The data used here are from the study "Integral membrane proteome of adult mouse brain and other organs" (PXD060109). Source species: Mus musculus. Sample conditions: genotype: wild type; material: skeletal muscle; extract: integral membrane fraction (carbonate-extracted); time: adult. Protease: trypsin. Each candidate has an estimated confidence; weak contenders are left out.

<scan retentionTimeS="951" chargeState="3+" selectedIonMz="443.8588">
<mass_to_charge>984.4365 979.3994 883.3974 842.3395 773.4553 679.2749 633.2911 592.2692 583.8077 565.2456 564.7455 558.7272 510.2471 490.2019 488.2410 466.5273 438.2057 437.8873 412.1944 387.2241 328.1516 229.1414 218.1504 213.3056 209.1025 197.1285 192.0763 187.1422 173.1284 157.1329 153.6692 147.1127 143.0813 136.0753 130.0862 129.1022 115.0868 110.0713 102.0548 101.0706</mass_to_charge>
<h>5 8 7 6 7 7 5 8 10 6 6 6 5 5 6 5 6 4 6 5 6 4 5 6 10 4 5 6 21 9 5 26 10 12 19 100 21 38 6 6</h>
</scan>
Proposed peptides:
  AAAHHYGAQ[Deamidated]C[Carbamidomethyl]DK (prob. 95%)
Calculated monoisotopic mass: 1328.5568 Da
Precursor mass error: -1.7 ppm
Bond coverage: 6 of 11
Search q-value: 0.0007
Protein: NADH dehydrogenase [ubiquinone] 1 alpha subcomplex subunit 8 (Ndufa8, Q9DCJ5)
Location: 27-38
Species: Mus musculus
Neutral mass: 1328.555 Da
Fragment assignments: 129.1022 y1-H2O | 110.0713 imm. H | 147.1127 y1 | 115.0868 a2 | 130.0862 y1-NH3 | 136.0753 imm. Y | 143.0813 b2 | 979.3994 y8 | 679.2749 y6 | 558.7272 y9++ | 488.2410 b5 | 842.3395 y7 | 490.2019 y8++ | 633.2911 b6-H2O